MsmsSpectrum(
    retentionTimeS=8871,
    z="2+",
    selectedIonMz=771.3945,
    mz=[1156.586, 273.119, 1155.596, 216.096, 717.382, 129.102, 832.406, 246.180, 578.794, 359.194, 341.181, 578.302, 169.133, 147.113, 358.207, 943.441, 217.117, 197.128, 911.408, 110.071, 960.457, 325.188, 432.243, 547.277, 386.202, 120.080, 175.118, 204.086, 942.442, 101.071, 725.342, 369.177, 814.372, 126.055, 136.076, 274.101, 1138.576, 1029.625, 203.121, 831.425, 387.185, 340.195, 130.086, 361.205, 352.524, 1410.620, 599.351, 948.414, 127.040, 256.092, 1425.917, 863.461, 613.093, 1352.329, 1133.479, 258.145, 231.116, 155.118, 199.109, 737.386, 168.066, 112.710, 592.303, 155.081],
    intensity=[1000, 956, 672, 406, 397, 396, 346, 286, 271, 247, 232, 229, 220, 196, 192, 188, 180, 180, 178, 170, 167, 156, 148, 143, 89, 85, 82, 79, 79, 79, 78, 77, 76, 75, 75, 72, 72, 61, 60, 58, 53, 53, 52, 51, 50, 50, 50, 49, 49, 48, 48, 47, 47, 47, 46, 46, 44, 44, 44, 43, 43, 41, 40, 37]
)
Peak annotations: imm(Q) at 101.071, y1-H2O at 129.102, y1-NH3 at 130.086, y1 at 147.113, internal PV-CO at 169.133, internal PV at 197.128, b2 at 216.096, y2 at 246.180, b3-NH3 at 256.092, b3 at 273.119, internal PVQ at 325.188, a4 at 358.207, y7^2 at 359.194, y3 at 361.205, b4-NH3 at 369.177, b4 at 386.202, y4 at 432.243, y5 at 547.277, y11^2 at 578.794, y7 at 717.382, y8 at 832.406, y9-H2O at 942.442, y9-NH3 at 943.441, y9 at 960.457, y11-H2O at 1138.576, y11 at 1156.586
Top candidate: TNGLPVQN[Deamidated]GIDADVK
Estimated probability: 99%
Formula: C65H108N18O25
Calculated mass: 1540.7733 Da
Error: +0.7 ppm
Matched intensity: 65%
Source protein: Pumilio homolog 1 (PUM1, Q14671)
Location: 279-293
Protein's organism: Homo sapiens
Observed mass: 1540.774 Da
Residues the ladder does not order: T1-N2, P5-V6, G9-I10

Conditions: This one is from Homo sapiens. Sample details: fraction: 08. The digest was prepared with trypsin. The experiment used HCD for fragmentation.